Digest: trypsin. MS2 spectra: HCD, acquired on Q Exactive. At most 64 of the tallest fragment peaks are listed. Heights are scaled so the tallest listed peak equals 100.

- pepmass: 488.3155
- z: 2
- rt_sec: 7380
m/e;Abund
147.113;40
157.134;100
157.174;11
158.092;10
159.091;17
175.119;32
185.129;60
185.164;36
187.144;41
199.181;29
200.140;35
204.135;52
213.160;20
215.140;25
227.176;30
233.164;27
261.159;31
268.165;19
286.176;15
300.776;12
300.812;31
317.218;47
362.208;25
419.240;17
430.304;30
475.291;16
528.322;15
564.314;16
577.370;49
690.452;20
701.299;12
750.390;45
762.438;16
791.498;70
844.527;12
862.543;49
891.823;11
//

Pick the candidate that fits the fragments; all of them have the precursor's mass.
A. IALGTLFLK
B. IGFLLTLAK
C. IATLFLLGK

Result: C, IATLFLLGK. For the b and y ions, the match counts are 4 for A, 2 for B and 10 for C.

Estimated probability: 0.99
Fragment assignments: 147.113 is y1, 157.134 is a2, 185.129 is b2, 187.144 is internal TL-CO, 199.181 is internal LL-CO, 204.135 is y2, 215.140 is internal TL, 227.176 is internal LL, 233.164 is internal LF-CO, 261.159 is internal LF, 268.165 is b3-H2O, 286.176 is b3, 317.218 is y3, 362.208 is internal TLF, 430.304 is y4, 475.291 is internal TLFL, 528.322 is b5-H2O, 577.370 is y5, 690.452 is y6, 791.498 is y7, 844.527 is y8-H2O, 862.543 is y8